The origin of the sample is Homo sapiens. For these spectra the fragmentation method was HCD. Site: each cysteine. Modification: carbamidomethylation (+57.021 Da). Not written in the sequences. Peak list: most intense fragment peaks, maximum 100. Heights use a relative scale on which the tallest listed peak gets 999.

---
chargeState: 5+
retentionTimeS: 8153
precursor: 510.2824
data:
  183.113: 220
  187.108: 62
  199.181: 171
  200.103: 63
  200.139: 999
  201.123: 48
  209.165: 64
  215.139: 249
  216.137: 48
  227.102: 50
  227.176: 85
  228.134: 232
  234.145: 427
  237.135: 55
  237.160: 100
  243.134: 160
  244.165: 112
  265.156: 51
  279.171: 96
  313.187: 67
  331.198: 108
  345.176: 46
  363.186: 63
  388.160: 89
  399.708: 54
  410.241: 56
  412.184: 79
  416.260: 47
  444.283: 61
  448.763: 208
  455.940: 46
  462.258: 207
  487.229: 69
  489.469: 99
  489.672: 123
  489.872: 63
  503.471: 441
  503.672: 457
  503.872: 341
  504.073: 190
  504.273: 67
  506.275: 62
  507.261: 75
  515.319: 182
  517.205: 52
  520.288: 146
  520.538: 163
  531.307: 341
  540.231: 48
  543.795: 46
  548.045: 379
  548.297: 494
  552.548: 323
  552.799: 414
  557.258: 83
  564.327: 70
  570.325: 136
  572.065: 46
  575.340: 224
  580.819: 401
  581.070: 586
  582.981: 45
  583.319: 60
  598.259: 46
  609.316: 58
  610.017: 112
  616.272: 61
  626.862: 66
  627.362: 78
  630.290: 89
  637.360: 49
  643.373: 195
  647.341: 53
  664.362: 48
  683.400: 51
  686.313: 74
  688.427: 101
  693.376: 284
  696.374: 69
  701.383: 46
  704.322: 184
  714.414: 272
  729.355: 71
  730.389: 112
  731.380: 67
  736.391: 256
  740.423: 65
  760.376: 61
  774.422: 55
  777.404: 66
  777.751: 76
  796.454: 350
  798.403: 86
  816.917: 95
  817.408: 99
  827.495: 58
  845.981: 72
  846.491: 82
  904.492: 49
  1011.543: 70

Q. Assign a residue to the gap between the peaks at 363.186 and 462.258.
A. The difference is 99.072, which corresponds to valine (V), residue mass 99.068.

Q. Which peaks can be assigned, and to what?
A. y2 +SK 234.145, y3 +E 363.186, y4 +V 462.258, y5 +L 575.340, y6 +L 688.427, y8++ +AH 448.763, y9 +D 1011.543, y9++ 506.275, y10++ +K 570.325, y11++ +I 626.862, y12++ +L 683.400, y12+++ 455.940, y14++ +PE 796.454, y14+++ 531.307, y15++ +V 845.981, y15+++ 564.327, y16+++ +H 610.017, y17+++ +Y 664.362, y18+++ +S 693.376, y19+++ +E 736.391, b2 +NL 228.134, y2-H2O 216.137, y3-H2O 345.176, y5-H2O++ 279.171, b12-NH3++ 696.374, a2 200.139, int(SYH) 388.160, int(SYHV) 487.229, int(ESYH) 517.205, y11++ isotope 627.362, y15++ isotope 846.491

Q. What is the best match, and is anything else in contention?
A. NLLESYHVPELIKDAHLLVESK (99%)